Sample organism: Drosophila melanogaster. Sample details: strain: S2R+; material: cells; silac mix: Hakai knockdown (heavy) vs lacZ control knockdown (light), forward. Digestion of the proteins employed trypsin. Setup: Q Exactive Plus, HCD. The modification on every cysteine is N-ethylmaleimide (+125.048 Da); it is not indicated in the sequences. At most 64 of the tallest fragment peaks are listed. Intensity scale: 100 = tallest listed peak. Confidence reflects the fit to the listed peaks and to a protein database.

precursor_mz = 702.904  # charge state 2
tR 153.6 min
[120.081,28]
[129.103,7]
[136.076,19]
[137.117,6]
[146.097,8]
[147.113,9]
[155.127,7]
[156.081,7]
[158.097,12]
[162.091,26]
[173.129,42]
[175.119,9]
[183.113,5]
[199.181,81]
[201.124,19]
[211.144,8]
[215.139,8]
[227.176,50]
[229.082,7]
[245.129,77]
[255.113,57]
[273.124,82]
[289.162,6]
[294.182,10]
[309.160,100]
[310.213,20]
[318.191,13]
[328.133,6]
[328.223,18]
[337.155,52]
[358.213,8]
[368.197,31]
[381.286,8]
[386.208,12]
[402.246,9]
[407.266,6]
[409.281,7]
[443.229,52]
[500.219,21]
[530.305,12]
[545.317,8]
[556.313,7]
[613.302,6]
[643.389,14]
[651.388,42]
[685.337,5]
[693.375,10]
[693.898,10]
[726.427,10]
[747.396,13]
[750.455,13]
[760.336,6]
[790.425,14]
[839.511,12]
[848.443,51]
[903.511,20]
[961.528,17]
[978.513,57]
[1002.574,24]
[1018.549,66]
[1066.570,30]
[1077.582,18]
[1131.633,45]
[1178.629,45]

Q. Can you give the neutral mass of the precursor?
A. The expression (m/z − 1.00728) × 2 evaluates to 1403.793 Da.

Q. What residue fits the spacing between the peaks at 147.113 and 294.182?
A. The gap is 147.069, which matches phenylalanine (F), residue mass 147.068.

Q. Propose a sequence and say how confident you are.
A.
- LLTVCVPFLFK [0.99]

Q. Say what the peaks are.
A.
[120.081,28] imm(F)
[129.103,7] y1-H2O
[136.076,19] ?
[137.117,6] ?
[146.097,8] ?
[147.113,9] y1
[155.127,7] ?
[156.081,7] ?
[158.097,12] ?
[162.091,26] ?
[173.129,42] ?
[175.119,9] ?
[183.113,5] ?
[199.181,81] a2
[201.124,19] ?
[211.144,8] ?
[215.139,8] ?
[227.176,50] b2
[229.082,7] ?
[245.129,77] ?
[255.113,57] ?
[273.124,82] ?
[289.162,6] ?
[294.182,10] y2
[309.160,100] ?
[310.213,20] b3-H2O
[318.191,13] ?
[328.133,6] ?
[328.223,18] b3
[337.155,52] ?
[358.213,8] int(PFL)
[368.197,31] ?
[381.286,8] ?
[386.208,12] ?
[402.246,9] ?
[407.266,6] y3
[409.281,7] b4-H2O
[443.229,52] ?
[500.219,21] ?
[530.305,12] ?
[545.317,8] ?
[556.313,7] ?
[613.302,6] ?
[643.389,14] ?
[651.388,42] y5
[685.337,5] ?
[693.375,10] ?
[693.898,10] precursor-H2O++
[726.427,10] ?
[747.396,13] ?
[750.455,13] y6
[760.336,6] ?
[790.425,14] ?
[839.511,12] ?
[848.443,51] ?
[903.511,20] ?
[961.528,17] ?
[978.513,57] y7
[1002.574,24] ?
[1018.549,66] ?
[1066.570,30] ?
[1077.582,18] y8
[1131.633,45] ?
[1178.629,45] y9

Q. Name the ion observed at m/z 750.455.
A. The peak at m/z 750.455 is the ion y6, which here means the last 6 residues (VPFLFK), charge 1+.

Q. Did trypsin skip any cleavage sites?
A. No site was missed.

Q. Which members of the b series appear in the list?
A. b2 and b3.

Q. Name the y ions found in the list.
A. y1, y2, y3, y5, y6, y7, y8 and y9.